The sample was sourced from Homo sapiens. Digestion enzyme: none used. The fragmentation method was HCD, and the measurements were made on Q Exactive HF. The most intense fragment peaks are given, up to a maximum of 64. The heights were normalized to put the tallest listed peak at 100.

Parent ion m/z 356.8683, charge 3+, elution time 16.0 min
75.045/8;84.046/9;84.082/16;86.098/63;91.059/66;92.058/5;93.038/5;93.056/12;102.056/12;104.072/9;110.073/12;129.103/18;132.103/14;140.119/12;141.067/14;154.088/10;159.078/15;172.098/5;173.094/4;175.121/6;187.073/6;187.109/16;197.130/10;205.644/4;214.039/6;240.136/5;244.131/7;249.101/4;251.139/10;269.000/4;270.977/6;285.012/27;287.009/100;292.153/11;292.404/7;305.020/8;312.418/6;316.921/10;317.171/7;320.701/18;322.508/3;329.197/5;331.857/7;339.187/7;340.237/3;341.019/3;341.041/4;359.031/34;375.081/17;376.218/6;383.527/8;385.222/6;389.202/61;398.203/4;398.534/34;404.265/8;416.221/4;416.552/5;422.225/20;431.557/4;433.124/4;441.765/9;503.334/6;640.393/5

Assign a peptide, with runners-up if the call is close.
GEIEHVTKR 0.99

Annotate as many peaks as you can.
Imm-L/I at 86.098; y5++ at 320.701; Imm-K-NH3 at 84.082; a2+ at 159.078; Imm-H at 110.073; Imm-E at 102.056; y7++ at 441.765; Imm-E-H2O at 84.046; y3+ at 404.265; y6++ at 385.222; y6-H2O++ at 376.218; y4+ at 503.334; y1+ at 175.121; b2+ at 187.073; y5+ at 640.393

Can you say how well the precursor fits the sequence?
m/z (calc) = 356.8647; error = +10.0 ppm.

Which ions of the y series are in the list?
y1, y3, y4, y5, y6 and y7.